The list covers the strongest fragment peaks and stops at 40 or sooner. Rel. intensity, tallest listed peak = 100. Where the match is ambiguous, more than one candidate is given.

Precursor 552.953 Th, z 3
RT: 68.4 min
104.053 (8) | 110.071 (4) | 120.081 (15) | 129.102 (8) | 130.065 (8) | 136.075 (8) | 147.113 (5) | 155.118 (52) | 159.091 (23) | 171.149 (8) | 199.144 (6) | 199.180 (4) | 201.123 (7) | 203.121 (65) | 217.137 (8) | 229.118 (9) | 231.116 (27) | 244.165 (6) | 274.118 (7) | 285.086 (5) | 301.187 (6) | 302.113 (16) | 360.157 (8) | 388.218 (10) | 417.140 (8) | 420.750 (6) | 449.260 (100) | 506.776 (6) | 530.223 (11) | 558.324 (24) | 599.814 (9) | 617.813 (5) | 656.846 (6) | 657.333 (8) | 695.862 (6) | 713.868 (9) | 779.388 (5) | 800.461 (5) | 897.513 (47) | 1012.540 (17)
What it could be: {"VMLDWDPK[+114.0429]GISGPK": 0.99}
Mods: a diglycine remnant of ubiquitin on K8
Elemental formula: C74H117N19O22S
Calculated mass: 1655.8341 Da
Cleavages seen: 12 of 13
Organism: Arabidopsis thaliana
Order not shown by the fragments: G9-I10
Fragment ions:
104.053 (8) = M immonium | 110.071 (4) = unknown | 120.081 (15) = unknown | 129.102 (8) = y1-H2O | 130.065 (8) = unknown | 136.075 (8) = unknown | 147.113 (5) = y1 | 155.118 (52) = unknown | 159.091 (23) = W immonium | 171.149 (8) = unknown | 199.144 (6) = unknown | 199.180 (4) = unknown | 201.123 (7) = internal IS | 203.121 (65) = a2 | 217.137 (8) = unknown | 229.118 (9) = internal LD | 231.116 (27) = b2 | 244.165 (6) = y2 | 274.118 (7) = internal DW-CO | 285.086 (5) = unknown | 301.187 (6) = y3 | 302.113 (16) = internal DW | 360.157 (8) = internal MLD | 388.218 (10) = y4 | 417.140 (8) = internal DWD | 420.750 (6) = unknown | 449.260 (100) = y8(2+) | 506.776 (6) = y9(2+) | 530.223 (11) = internal LDWD | 558.324 (24) = y6 | 599.814 (9) = y10(2+) | 617.813 (5) = unknown | 656.846 (6) = unknown | 657.333 (8) = y11(2+) | 695.862 (6) = unknown | 713.868 (9) = y12(2+) | 779.388 (5) = y13(2+) | 800.461 (5) = y7 | 897.513 (47) = y8 | 1012.540 (17) = y9

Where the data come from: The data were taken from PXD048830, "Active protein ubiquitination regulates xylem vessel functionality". Sample from Arabidopsis thaliana. Sample conditions: material: seedling; treatment: dexamethasone (DEX); dose: 10 uM; time: 6 h; medium: Murashige and Skoog medium; extract: ubiquitin remnant (K-ε-GG) peptide immunoprecipitation. Digestion was done with trypsin. Spectra from Q Exactive Plus, fragmentation method HCD.